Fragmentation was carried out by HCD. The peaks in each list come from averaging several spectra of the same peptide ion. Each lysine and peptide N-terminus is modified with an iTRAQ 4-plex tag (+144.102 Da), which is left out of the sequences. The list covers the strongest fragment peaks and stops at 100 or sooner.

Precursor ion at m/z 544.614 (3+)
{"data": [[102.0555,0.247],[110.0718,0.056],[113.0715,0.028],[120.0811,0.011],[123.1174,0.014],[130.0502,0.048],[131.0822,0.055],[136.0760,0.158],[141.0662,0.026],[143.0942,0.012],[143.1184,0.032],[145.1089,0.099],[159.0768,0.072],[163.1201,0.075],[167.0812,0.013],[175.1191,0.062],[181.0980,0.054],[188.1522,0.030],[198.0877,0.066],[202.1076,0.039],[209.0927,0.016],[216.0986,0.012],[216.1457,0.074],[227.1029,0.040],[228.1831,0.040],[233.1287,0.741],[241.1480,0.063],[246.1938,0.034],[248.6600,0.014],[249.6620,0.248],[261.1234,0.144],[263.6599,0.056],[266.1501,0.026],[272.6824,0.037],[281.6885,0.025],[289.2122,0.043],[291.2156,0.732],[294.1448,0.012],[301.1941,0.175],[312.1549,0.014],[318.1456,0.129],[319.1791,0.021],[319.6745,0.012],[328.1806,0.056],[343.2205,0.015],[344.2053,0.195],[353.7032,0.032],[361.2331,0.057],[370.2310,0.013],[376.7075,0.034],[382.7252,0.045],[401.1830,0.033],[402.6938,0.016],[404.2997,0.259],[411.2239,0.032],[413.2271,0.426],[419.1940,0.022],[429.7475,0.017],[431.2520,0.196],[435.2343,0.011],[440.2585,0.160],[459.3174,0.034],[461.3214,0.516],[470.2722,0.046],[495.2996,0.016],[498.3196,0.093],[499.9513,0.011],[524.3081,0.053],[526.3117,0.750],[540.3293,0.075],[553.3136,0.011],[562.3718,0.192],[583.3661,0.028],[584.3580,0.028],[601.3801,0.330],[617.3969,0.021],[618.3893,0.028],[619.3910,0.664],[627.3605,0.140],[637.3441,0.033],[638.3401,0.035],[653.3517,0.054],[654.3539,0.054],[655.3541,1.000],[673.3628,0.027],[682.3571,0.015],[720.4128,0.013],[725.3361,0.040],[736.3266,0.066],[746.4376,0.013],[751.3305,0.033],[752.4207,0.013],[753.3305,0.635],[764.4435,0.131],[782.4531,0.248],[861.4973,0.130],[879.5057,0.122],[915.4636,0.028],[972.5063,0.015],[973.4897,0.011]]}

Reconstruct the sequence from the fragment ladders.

Since the precursor at m/z 544.614 has charge 3+, its neutral mass is 1630.820 Da.

y series read C-terminus first; origin at water plus a proton (19.018):
y1 291.2156: +272.1978 = K(+144.10)
y2 404.2997: +113.0841 = L/I
y3 461.3214: +57.0217 = G
y4 562.3718: +101.0504 = T
y5 619.3910: +57.0192 = G
y6 782.4531: +163.0621 = Y
y7 879.5057: +97.0526 = P
Mass difference, last y ion to MH+: 752.32 = an open gap

b series (read from the N-terminus; start 1.007, a proton):
b1 216.1457: +215.1384 = A with the terminal +144.10
b2 344.2053: +128.0596 = Q
b? 753.3305: +409.1252 = an open gap

So far the sequence reads AQ[gap 409.1252]PYGTGLK, with masses in place of the unread parts. Each L may be isoleucine.

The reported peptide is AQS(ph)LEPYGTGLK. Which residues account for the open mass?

S(ph)LE accounts for the 409.1252 gap (calc. 409.125).
Its calculated mass is 1630.821 Da, and the precursor gives 1630.820.

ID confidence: 0.99
Fragment assignments: 291.2156 -> y(1), 404.2997 -> y(2), 461.3214 -> y(3), 562.3718 -> y(4), 281.6885 -> y(4)++, 619.3910 -> y(5), 782.4531 -> y(6), 879.5057 -> y(7), 440.2585 -> y(7)++, 216.1457 -> b(1), 344.2053 -> b(2), 753.3305 -> b(5), 272.6824 -> y(4)-H2O++, 601.3801 -> y(5)-H2O, 301.1941 -> y(5)-H2O++, 764.4435 -> y(6)-H2O, 382.7252 -> y(6)-H2O++, 861.4973 -> y(7)-H2O, 431.2520 -> y(7)-H2O++, 413.2271 -> b(3)-H3PO4, 526.3117 -> b(4)-H3PO4, 655.3541 -> b(5)-H3PO4, 915.4636 -> b(7)-H3PO4, 188.1522 -> a(1), 725.3361 -> a(5), 131.0822 -> int. GT-CO, 141.0662 -> int. GT-H2O, 159.0768 -> int. GT, 198.0877 -> int. GTG-H2O, 209.0927 -> int. EP-H2O, 216.0986 -> int. GTG, 227.1029 -> int. EP, 233.1287 -> int. PY-CO, 261.1234 -> int. PY, 318.1456 -> int. PYG, 419.1940 -> int. PYGT, 102.0555 -> E immonium, 136.0760 -> Y immonium, 145.1089 -> tag ion